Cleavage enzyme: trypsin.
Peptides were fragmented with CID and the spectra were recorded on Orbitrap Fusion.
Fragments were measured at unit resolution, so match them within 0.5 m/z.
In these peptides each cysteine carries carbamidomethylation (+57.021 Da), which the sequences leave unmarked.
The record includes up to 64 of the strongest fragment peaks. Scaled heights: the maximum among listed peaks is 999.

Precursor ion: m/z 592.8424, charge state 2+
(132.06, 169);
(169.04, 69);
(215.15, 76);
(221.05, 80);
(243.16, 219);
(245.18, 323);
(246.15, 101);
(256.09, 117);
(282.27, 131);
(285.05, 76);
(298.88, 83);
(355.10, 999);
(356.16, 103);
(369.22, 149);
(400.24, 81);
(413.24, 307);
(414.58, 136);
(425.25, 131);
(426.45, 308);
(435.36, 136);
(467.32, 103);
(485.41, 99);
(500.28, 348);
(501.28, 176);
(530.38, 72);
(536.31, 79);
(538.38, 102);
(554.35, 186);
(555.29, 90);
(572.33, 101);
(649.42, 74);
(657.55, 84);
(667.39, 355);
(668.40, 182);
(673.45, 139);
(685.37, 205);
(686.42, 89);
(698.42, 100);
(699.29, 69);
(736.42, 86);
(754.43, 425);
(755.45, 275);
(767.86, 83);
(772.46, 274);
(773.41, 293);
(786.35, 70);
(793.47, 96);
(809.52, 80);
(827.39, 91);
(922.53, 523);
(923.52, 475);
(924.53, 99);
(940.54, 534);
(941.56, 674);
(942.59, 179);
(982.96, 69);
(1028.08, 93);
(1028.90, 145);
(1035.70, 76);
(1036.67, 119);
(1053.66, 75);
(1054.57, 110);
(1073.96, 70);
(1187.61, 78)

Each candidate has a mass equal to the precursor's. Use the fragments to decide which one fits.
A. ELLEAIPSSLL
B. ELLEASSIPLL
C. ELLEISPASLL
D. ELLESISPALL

D, namely ELLESISPALL. Compare the matched b and y ions: 8 for A, 8 for B, 10 for C and 13 for D.

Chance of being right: 0.99
Marked peaks: 132.06 y1+; 215.15 a2+; 243.16 b2+; 245.18 y2+; 413.24 y4+; 467.32 b4-H2O+; 500.28 y5+; 554.35 b5-H2O+; 555.29 b5-H2O+ M+1; 572.33 b5+; 667.39 b6-H2O+; 668.40 b6-H2O+ M+1; 685.37 b6+; 686.42 b6+ M+1; 754.43 b7-H2O+; 772.46 b7+; 922.53 b9-H2O+; 940.54 b9+; 942.59 y9+; 1035.70 b10-H2O+; 1053.66 b10+